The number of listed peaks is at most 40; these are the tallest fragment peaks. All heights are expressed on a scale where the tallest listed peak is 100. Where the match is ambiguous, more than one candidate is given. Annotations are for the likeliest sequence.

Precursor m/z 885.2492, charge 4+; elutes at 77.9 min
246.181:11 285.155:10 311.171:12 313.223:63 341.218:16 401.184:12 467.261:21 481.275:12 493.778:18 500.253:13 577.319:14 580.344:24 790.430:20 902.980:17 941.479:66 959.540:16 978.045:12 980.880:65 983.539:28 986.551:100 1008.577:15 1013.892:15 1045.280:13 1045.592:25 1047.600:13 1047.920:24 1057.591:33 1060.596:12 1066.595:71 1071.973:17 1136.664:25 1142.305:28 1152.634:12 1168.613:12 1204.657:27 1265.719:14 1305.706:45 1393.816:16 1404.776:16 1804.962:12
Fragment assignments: 246.181 [y2 +VK]; 577.319 [y5 +TTE]; 790.430 [y7 +NV]; 986.551 [y9 +PV]; 493.778 [y9++]; 1057.591 [y10 +A]; 1204.657 [y11 +F]; 1305.706 [y12 +T]; 1404.776 [y13 +V]; 1804.962 [y17]; 902.980 [y17++]; 980.880 [y28+++]; 1013.892 [y29+++ +V]; 1066.595 [y31+++ +GT]; 1142.305 [y34+++ +GGI]; 341.218 [b4]; 481.275 [b6-H2O]; 580.344 [b7-H2O]; 313.223 [a4]; 285.155 [GGIG internal]; 311.171 [PVN internal]; 401.184 [PGM[Oxidation]V internal]; 500.253 [PGM[Oxidation]VV internal]
Peptide call: IGGIGTVPVGRVETGVLKPGM[Oxidation]VVTFAPVNVTTEVK
Est. probability: 90%
Modified residues: oxidation on M21 | Error: +1.0 ppm | Share of listed intensity explained: 66% | Bond coverage: 13 of 34 | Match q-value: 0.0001 | Protein match: Elongation factor 1-alpha 1 (Eef1a1, P10126) | Location: 256-290 | Residues whose order the peaks leave open: G2-I4, G5-T6, P8-K18, P19-V22, P27-V28, N29-V30, T31-E33, V34-K35

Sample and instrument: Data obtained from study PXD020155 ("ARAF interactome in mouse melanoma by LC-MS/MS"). Taxonomy: Mus musculus. Enzyme: trypsin. Acquired on Q Exactive HF-X with HCD.